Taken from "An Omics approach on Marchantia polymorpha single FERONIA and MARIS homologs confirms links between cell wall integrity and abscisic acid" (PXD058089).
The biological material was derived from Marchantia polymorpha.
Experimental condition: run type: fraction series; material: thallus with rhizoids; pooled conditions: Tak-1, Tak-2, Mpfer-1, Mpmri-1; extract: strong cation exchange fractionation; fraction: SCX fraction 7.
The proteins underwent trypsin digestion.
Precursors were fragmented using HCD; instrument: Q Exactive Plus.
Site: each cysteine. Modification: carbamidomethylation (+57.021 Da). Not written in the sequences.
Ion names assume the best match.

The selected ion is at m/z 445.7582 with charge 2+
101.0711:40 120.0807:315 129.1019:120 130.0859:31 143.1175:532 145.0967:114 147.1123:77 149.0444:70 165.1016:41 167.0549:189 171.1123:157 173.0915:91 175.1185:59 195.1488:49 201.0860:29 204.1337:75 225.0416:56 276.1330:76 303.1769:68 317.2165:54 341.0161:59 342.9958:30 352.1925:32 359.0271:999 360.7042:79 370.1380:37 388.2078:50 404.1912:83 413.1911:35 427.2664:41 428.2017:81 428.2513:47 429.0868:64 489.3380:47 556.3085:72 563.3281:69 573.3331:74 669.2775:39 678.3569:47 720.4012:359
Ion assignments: {"y1 +K": 147.1123, "y2 +G": 204.1337, "y3 +L": 317.2165, "y5 +QQ": 573.3331, "y6 +F": 720.4012, "y6²⁺": 360.7042, "b2 +AV": 171.1123, "y1-H2O": 129.1019, "y1-NH3": 130.0859, "y4-H2O": 427.2664, "y4-NH3": 428.2513, "y5-NH3": 556.3085, "y6-NH3²⁺": 352.1925, "a2": 143.1175, "int(FQ)": 276.1330, "int(FQQ)": 404.1912, "imm. Q": 101.0711, "imm. F": 120.0807}
Best hit: AVFQQLGK
ID confidence: 99%
PTMs: none
Formula: C41H67N11O11
Monoisotopic mass: 889.5022 Da
Bond coverage: 5 of 7
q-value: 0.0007
Neutral mass: 889.502 Da
Residues whose order the peaks leave open: A1-V2